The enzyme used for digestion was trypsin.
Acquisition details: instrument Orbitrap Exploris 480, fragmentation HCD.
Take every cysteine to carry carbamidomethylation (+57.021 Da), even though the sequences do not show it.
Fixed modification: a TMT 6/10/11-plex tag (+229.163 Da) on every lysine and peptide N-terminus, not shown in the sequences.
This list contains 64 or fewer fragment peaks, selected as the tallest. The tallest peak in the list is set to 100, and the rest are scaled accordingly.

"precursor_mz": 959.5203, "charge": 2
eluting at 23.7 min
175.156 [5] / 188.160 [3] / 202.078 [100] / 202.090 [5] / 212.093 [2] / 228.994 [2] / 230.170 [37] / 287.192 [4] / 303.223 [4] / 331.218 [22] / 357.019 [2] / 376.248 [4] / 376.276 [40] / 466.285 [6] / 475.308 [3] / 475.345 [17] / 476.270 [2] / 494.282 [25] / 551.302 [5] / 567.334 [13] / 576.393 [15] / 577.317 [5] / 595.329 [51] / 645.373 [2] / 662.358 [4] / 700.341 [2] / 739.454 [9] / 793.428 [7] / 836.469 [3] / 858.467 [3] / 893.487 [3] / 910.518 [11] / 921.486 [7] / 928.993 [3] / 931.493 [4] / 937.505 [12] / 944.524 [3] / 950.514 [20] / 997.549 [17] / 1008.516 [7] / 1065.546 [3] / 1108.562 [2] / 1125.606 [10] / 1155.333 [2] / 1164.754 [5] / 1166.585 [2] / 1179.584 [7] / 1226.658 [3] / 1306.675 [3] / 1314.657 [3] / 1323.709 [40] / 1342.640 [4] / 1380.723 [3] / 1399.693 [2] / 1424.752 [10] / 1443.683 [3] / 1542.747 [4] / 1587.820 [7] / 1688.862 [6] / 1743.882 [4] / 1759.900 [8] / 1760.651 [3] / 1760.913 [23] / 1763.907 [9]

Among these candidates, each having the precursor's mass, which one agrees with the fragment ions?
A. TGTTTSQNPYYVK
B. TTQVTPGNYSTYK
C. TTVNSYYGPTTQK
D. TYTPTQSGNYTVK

The answer is TYTPTQSGNYTVK, option D. b and y ions matched in the spectrum: 6 for A, 4 for B, 5 for C and 23 for D.

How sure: 0.99
What each peak is: intact tag (230.170), a1 (303.223), b1 (331.218), y1 (376.276), a2 (466.285), y2 (475.345), b2-H2O (476.270), b2 (494.282), a3 (567.334), y3 (576.393), b3-H2O (577.317), b3 (595.329), y10++ (662.358), y4 (739.454), b5 (793.428), y5-NH3 (836.469), y6-NH3 (893.487), y6 (910.518), b6 (921.486), prec-H2O++ (950.514), y7 (997.549), b7 (1008.516), b8 (1065.546), y8 (1125.606), b9 (1179.584), y9 (1226.658), y10-NH3 (1306.675), a10 (1314.657), y10 (1323.709), b10 (1342.640), y11 (1424.752), b11 (1443.683), b12 (1542.747), y12 (1587.820)